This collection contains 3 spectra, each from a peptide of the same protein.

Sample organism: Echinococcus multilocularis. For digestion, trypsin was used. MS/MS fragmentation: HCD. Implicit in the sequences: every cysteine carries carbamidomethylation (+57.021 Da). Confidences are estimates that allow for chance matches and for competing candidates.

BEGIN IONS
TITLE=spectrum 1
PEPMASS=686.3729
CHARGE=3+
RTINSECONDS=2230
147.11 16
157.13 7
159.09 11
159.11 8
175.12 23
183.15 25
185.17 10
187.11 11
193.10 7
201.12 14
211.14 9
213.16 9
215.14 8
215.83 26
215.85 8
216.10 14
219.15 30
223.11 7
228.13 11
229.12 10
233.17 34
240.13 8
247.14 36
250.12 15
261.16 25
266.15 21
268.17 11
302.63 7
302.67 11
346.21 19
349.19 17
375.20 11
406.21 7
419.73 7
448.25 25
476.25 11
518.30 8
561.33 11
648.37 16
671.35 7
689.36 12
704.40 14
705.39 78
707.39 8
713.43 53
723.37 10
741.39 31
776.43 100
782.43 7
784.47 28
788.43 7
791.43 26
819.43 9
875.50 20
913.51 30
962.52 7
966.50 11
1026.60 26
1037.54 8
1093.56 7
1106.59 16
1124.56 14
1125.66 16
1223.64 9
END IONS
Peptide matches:
1. FINTPPAPIGSSVAGSLVSSR (secure, 99%)
Labelled peaks: 159.11 internal-SV-28; 175.12 y1; 183.15 internal-PI-28; 185.17 internal-LV-28; 187.11 internal-SV; 201.12 internal-SL; 211.14 internal-PI; 213.16 internal-LV; 216.10 internal-NT; 228.13 internal-IN; 233.17 a2; 261.16 b2; 266.15 internal-PPA; 268.17 internal-PIG; 349.19 y3; 375.20 b3; 448.25 y4; 476.25 b4; 561.33 y5; 648.37 y6; 705.39 y7; 723.37 b7-18; 741.39 b7; 776.43 y8; 782.43 y17-18(2+); 791.43 y17(2+); 875.50 y9; 962.52 y10; 1106.59 y12

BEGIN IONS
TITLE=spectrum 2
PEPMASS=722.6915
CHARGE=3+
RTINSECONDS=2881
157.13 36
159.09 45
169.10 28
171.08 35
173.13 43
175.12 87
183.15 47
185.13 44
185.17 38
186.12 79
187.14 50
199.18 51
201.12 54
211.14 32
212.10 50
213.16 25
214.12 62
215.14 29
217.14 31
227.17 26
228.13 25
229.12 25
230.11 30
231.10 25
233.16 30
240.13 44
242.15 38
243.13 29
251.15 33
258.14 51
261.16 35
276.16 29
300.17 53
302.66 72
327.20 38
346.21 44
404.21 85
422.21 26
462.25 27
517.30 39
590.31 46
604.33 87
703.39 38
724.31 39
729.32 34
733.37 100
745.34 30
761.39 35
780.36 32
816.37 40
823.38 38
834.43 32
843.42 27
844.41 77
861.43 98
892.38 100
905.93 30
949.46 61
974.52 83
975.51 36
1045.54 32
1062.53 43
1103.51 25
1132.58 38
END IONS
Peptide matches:
1. AASTGDLEAFASALQESLGAEK (secure, 99%)
Labelled peaks: 212.10 b3-18; 230.11 b3; 242.15 internal-LGA; 258.14 y2-18; 276.16 y2; 404.21 y4; 422.21 y8-18(2+); 517.30 y5; 604.33 y6; 733.37 y7; 745.34 b8; 816.37 b9; 843.42 y8-18; 844.41 y8-17; 861.43 y8; 974.52 y9; 1045.54 y10; 1103.51 b12-18; 1132.58 y11

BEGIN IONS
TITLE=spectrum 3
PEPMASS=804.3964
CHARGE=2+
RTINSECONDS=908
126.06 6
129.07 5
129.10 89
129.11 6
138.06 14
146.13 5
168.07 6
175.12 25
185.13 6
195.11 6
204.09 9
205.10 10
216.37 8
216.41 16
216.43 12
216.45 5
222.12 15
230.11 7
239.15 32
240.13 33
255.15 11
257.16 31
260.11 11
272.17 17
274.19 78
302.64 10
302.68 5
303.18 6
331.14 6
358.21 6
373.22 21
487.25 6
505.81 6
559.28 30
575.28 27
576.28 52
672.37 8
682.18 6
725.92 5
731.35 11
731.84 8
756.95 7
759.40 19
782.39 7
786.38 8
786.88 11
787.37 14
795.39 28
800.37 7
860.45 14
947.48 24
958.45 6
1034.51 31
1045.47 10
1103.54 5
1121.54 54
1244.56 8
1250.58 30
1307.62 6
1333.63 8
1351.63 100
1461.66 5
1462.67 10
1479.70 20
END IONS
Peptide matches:
1. KQTESSSTSIGETPR (secure, 99%)
Labelled peaks: 129.11 imm. R; 175.12 y1; 230.11 internal-QT; 239.15 b2-18; 240.13 b2-17; 255.15 y2-17; 257.16 b2; 272.17 y2; 358.21 b3; 373.22 y3; 487.25 b4; 559.28 y5; 672.37 y6; 731.35 y14-18(2+); 731.84 y14-17(2+); 759.40 y7; 795.39 p-18(2+); 860.45 y8; 947.48 y9; 1034.51 y10; 1103.54 y11-18; 1121.54 y11; 1250.58 y12; 1333.63 y13-18; 1351.63 y13; 1462.67 y14-17; 1479.70 y14

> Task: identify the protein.
Adhesion regulating molecule 1 (A0A068Y5M1).

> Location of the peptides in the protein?
FINTPPAPIGSSVAGSLVSSR (124-144), AASTGDLEAFASALQESLGAEK (354-375), KQTESSSTSIGETPR (376-390).

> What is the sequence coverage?
58 of its 412 residues (14%).